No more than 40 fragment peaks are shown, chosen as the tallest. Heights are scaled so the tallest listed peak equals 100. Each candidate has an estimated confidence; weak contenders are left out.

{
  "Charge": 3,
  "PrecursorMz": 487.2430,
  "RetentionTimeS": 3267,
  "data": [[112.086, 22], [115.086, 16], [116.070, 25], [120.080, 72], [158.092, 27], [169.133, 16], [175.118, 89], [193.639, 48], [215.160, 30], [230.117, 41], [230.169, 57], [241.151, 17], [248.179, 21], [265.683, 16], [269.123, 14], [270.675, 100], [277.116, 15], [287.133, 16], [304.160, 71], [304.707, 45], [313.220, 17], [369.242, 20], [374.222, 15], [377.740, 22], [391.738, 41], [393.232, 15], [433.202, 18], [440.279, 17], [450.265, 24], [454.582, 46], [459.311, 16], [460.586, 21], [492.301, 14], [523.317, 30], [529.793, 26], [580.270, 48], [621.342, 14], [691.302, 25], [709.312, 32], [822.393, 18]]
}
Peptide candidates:
- [TMT6plex]-RAT[Phospho]LEFEER | high
Mods: a TMT 6/10/11-plex tag on the N-terminus and phosphorylation on T3 | Calculated monoisotopic mass: 1458.7071 Da | Precursor error: +0.0 ppm | Bond coverage: 7 of 8 | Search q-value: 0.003 | Neutral mass: 1458.707 Da
Fragment assignments:
- y1, 175.118
- y2, 304.160
- y3, 433.202
- y4, 580.270
- y5, 709.312
- y6, 822.393
- b1++, 193.639
- y1-NH3, 158.092
- y2-NH3, 287.133
- y5-H2O, 691.302
- b2-NH3, 440.279
- b3-H3PO4++, 270.675
- b5-H3PO4++, 391.738
- b7-H3PO4++, 529.793
- precursor-H3PO4+++, 454.582
- int(EF), 277.116
- imm R-NH3, 112.086
- imm F, 120.080
- cleaved tag, 230.169

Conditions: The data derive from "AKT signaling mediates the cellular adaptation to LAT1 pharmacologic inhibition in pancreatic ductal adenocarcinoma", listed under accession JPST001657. The sample under study is from Homo sapiens. The proteins underwent trypsin digestion. Acquisition was done on Q Exactive.